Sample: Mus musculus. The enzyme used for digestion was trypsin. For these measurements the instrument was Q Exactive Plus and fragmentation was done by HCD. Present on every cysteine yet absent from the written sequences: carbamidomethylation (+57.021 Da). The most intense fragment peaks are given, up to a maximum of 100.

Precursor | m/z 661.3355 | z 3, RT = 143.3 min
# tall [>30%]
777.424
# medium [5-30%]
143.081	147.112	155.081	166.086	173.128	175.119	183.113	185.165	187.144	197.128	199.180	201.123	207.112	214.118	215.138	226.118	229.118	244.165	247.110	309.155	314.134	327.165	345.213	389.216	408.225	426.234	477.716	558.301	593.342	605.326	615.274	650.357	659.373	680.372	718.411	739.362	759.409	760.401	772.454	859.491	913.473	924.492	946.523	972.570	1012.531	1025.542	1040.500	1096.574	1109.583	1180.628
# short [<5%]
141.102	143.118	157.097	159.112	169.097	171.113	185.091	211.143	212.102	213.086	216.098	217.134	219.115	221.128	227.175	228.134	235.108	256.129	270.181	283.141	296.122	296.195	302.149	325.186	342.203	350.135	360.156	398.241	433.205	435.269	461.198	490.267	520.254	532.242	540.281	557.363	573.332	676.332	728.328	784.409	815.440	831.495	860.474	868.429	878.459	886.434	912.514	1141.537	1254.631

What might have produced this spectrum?
1. PGATVPTDFATFPSSAFLR - secure, 99%

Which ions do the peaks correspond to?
[(777.424, "y7"), (680.372, "y6"), (389.216, "y7++"), (739.362, "b8"), (408.225, "b5-H2O"), (1025.542, "y9"), (924.492, "y8"), (426.234, "b5"), (175.119, "y1"), (173.128, "internal-TV-CO"), (309.155, "b4-H2O"), (1040.500, "b11-H2O"), (314.134, "internal-PTD"), (226.118, "b3"), (201.123, "internal-TV"), (593.342, "y5"), (327.165, "b4"), (197.128, "internal-VP"), (155.081, "b2"), (759.409, "y7-H2O"), (760.401, "y7-NH3"), (1096.574, "y10"), (183.113, "internal-TV-H2O"), (433.205, "internal-TFPS"), (435.269, "y3"), (185.091, "internal-PS"), (157.097, "internal-PS-CO"), (532.242, "internal-PTDFA"), (219.115, "internal-FA"), (398.241, "a5"), (886.434, "b9"), (540.281, "y10-NH3++"), (296.122, "internal-PTD-H2O")]